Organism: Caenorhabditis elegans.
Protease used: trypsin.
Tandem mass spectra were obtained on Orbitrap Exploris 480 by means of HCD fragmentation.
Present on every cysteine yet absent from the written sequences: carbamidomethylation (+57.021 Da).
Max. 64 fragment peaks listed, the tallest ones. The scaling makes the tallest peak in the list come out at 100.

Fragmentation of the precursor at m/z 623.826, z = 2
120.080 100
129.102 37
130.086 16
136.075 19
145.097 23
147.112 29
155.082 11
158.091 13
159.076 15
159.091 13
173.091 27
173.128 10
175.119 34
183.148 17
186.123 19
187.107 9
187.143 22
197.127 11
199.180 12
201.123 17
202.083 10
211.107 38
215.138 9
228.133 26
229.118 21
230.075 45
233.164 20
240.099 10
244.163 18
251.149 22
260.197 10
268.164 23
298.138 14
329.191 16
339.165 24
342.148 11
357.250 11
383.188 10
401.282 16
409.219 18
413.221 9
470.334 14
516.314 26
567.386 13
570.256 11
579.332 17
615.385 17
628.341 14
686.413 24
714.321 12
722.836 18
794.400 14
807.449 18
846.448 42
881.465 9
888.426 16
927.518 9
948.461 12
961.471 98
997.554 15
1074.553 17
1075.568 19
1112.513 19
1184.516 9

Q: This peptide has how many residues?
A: It contains 11 residues.

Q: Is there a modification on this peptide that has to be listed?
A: No modifications to list.

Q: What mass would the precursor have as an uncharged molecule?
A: 1245.637 Da, obtained as 2 × (m/z − 1.00728).

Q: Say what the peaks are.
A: y1 = 175.119; y3 = 401.282; y4 = 516.314; y5 = 615.385; y6 = 686.413; y7 = 846.448; y8 = 961.471; y9 = 1074.553; b2 = 173.091; y1-NH3 = 158.091; b2-H2O = 155.082; b3-H2O = 268.164; b4-H2O = 383.188; a2 = 145.097

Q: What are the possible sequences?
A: ATIDCAVDILR
Assignment confidence: 99%

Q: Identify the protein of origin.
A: Separin homolog sep-1 (sep-1, G5ED39), residues 596 to 606.

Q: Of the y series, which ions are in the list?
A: y1, y3, y4, y5, y6, y7, y8 and y9.